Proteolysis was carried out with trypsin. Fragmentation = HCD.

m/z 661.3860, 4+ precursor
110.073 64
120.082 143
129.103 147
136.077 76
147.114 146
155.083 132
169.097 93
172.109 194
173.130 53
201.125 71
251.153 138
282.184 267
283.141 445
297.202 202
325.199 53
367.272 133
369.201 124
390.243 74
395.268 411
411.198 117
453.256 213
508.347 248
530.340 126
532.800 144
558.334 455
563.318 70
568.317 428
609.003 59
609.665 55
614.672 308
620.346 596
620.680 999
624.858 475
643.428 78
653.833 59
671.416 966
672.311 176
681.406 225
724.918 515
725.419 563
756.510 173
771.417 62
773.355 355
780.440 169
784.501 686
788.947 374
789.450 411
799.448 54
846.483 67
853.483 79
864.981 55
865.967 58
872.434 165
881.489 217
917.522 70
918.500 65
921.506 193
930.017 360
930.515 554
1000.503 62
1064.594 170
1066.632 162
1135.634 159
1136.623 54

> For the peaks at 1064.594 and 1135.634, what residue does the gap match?
The gap amounts to 71.040; the matching residue is alanine (A) at residue mass 71.037.

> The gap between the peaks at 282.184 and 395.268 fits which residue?
A gap of 113.084 fits leucine or isoleucine (L/I), residue mass 113.084.

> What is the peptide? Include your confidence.
IPALLYLPGQQSLLAFAEQRASKK 99%

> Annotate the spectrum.
mz,ion
120.082,immonium F
129.103,y1-H2O
136.077,immonium Y
147.114,y1
155.083,int(PG)
169.097,int(PA)
173.130,int(SL-CO)
201.125,int(SL)
282.184,b3
283.141,int(PGQ)
367.272,a4
390.243,int(LLY)
395.268,b4
411.198,int(PGQQ)
508.347,b5
532.800,y9++
558.334,int(PALLY)
568.317,y10++
620.346,y17+++
620.680,y17+++ iso1
624.858,y11++
671.416,b6
681.406,y12++
724.918,y13++
725.419,y13++ iso1
756.510,a7
780.440,y14-NH3++
784.501,b7
788.947,y14++
789.450,y14++ iso1
846.483,y7
881.489,y16++
917.522,y8
921.506,y17-NH3++
930.017,y17++
930.515,y17++ iso1
1064.594,y9
1066.632,b10
1135.634,y10

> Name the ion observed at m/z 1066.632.
The peak at m/z 1066.632 comes from b10, that is, the first 10 residues (IPALLYLPGQ), charge 1+.